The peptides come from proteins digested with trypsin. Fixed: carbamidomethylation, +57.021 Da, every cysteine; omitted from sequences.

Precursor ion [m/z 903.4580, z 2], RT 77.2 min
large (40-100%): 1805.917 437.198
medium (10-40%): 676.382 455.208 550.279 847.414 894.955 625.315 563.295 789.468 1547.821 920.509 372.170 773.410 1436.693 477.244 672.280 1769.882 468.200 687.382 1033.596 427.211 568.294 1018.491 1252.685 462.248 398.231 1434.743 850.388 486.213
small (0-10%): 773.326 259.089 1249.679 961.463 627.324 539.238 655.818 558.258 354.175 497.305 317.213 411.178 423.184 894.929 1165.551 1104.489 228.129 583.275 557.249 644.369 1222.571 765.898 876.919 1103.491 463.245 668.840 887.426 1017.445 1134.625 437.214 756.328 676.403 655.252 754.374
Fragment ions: b2 at 259.089; b3 at 372.170; y4 at 462.248; b4-H2O at 468.200; b4 at 486.213; b5-H2O at 539.238; b5 at 557.249; y5 at 563.295; b6-NH3 at 655.252; b6 at 672.280; y6 at 676.382; y14-NH3++ at 765.898; b7 at 773.326; y7 at 789.468; p-NH3++ at 894.955; y8 at 920.509; b9 at 1017.445; y9 at 1033.596; y10 at 1134.625; y11 at 1249.679; y13 at 1434.743; y14 at 1547.821
Proposed sequence: EELNADTLMILTSVEK
Confidence in the match: firm
Also possible: none
Modified residues: none
Elemental formula: C77H132N18O29S
Monoisotopic mass: 1804.9128 Da
Cleavages seen: 11 of 15
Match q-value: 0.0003
Peptide ends: one end was not made by the enzyme